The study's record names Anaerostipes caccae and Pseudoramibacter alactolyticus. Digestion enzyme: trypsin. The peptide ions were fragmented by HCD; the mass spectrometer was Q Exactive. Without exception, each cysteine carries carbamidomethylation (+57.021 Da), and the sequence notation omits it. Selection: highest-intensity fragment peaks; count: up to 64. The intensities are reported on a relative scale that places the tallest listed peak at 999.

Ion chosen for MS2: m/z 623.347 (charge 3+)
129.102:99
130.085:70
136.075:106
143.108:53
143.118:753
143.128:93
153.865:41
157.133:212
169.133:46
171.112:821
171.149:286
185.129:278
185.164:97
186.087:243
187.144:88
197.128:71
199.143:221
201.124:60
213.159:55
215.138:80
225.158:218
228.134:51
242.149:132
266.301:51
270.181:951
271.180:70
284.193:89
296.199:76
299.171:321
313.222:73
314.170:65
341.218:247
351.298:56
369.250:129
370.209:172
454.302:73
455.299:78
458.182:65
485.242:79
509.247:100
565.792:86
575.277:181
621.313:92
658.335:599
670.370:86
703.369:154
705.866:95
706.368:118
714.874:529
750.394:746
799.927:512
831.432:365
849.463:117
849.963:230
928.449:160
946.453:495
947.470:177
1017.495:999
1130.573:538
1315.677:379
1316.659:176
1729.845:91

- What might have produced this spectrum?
  GLVVALGQIADQKREEAA [high, 99%]

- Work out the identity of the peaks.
  143.118 a2 | 157.133 internal AL-CO | 171.112 b2 | 171.149 internal VV-CO | 185.129 internal AL | 185.164 internal LV-CO | 186.087 internal GQ | 199.143 internal VV | 213.159 internal LV | 242.149 internal QI | 270.181 b3 | 299.171 internal LGQ | 341.218 internal VALG | 369.250 b4 | 370.209 internal ALGQ | 509.247 y9++ | 565.792 y10++ | 575.277 y5 | 621.313 y11-NH3++ | 658.335 y12++ | 703.369 y6 | 705.866 y13-H2O++ | 706.368 y13-NH3++ | 714.874 y13++ | 750.394 y14++ | 799.927 y15++ | 831.432 y7 | 849.463 y16++ | 849.963 y16++ iso1 | 928.449 y8-H2O | 946.453 y8 | 1017.495 y9 | 1130.573 y10